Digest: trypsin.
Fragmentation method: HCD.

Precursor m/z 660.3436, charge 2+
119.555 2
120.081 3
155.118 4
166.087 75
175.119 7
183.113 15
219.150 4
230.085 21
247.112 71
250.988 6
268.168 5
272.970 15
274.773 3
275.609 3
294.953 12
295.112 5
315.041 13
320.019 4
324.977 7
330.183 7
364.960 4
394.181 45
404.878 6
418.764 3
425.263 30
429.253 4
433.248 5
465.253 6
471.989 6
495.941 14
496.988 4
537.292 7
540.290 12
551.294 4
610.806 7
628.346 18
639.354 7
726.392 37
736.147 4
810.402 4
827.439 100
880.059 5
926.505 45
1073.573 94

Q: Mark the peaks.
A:
y1: 175.119
y3: 425.263
y4: 540.290
y5: 639.354
y6: 726.392
y7: 827.439
y8: 926.505
y9: 1073.573
y9(2+): 537.292
y10(2+): 610.806
b2: 247.112
b3: 394.181
b2-CH4SO: 183.113
b3-CH4SO: 330.183
b4-CH4SO: 429.253
precursor-CH4SO(2+): 628.346
int. M(ox)F: 295.112
Imm-F: 120.081

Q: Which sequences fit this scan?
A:
1. VM(ox)FVTSVDHLR, firm, 99%

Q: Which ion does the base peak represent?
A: At m/z 827.439: y7, corresponding to the last 7 residues (TSVDHLR), charge 1+.

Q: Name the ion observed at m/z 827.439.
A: For m/z 827.439, the assignment is y7: the last 7 residues (TSVDHLR), charge 1+.